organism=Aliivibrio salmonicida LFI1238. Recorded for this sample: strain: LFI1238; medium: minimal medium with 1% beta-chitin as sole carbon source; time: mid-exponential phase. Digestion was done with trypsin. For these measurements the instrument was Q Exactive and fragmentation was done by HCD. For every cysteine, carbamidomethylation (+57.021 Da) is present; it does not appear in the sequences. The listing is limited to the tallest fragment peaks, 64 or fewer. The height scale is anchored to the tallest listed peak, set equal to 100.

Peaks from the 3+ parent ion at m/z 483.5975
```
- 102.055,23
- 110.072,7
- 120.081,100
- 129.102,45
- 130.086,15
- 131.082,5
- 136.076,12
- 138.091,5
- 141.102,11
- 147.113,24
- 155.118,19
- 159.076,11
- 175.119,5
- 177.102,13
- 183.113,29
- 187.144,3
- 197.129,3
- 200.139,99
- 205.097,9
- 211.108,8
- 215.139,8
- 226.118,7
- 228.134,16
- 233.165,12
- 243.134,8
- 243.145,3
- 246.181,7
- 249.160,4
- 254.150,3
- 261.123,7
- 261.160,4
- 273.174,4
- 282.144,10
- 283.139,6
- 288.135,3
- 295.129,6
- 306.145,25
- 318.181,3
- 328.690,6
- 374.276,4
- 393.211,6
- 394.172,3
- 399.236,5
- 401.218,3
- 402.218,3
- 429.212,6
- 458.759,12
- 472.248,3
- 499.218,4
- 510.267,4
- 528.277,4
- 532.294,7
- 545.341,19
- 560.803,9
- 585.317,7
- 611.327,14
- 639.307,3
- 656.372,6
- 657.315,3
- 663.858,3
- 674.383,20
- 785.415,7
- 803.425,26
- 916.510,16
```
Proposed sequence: NLTGFLEEGNKVK (prob. 99%)
Molecular formula: C64H105N17O21 | Monoisotopic mass: 1447.7671 Da | Precursor mass error: +2.5 ppm | From protein: Translation initiation factor IF-3 (infC, B6EN33) | Species: Aliivibrio salmonicida | Residues the ladder does not order: N1-L2, G9-N10
Annotation:
120.081,immonium F
200.139,a2
129.102,y1-H2O
803.425,y7
306.145,internal-TGF
147.113,y1
102.055,immonium E
674.383,y6
545.341,y5
916.510,y8
228.134,b2
130.086,y1-NH3
611.327,y11++
177.102,internal-GF-CO
233.165,internal-FL-CO
458.759,y8++
159.076,internal-TG
560.803,y10++
205.097,internal-GF
215.139,internal-LT
243.134,internal-LE
211.108,b2-NH3
785.415,y7-H2O
532.294,y9++
246.181,y2
328.690,y6-H2O++
656.372,y6-H2O
393.211,y7-H2O++
429.212,internal-EGNK
399.236,internal-GNKV
131.082,internal-TG-CO
273.174,y5++
261.160,internal-FL
374.276,y3
187.144,internal-LT-CO
402.218,y7++
288.135,internal-TGF-H2O
318.181,internal-GFL
243.145,internal-NK
197.129,internal-LT-H2O